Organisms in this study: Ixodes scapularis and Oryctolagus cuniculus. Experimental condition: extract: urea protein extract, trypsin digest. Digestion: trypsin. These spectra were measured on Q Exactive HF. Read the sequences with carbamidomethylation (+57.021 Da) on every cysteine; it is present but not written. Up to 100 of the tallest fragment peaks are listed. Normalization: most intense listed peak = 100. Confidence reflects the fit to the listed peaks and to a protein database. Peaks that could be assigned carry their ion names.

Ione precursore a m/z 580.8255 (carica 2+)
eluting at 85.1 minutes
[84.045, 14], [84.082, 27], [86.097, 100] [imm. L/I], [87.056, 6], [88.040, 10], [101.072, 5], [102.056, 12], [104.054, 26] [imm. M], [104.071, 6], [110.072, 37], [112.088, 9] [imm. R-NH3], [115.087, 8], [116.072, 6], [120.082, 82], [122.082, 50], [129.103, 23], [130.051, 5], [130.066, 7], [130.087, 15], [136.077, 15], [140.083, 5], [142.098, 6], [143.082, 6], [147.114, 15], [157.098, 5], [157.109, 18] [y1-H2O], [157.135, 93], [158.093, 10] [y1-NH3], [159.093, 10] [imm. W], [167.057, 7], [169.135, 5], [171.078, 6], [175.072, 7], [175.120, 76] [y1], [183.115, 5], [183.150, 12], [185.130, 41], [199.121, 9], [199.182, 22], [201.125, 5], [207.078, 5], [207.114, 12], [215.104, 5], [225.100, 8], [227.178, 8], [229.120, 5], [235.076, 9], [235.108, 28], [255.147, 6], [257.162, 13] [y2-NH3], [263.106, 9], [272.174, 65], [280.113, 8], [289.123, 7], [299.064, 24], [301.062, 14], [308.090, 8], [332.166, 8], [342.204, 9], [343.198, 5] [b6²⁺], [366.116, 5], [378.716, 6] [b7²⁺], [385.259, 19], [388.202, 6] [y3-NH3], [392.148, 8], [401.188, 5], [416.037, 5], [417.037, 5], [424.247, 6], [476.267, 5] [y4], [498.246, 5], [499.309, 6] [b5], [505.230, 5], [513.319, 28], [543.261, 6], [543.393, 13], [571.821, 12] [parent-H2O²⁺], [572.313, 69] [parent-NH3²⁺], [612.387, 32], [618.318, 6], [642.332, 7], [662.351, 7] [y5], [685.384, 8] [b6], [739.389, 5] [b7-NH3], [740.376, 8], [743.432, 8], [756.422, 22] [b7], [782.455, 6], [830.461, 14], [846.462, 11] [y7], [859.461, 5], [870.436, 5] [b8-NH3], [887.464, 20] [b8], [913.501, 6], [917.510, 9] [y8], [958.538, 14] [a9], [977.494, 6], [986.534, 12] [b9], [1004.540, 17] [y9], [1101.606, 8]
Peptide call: RSAALWAMVR (prob. 0.99)
Formula: C51H85N17O12S
Calculated mass: 1159.6284 Da
Error: +6.9 ppm
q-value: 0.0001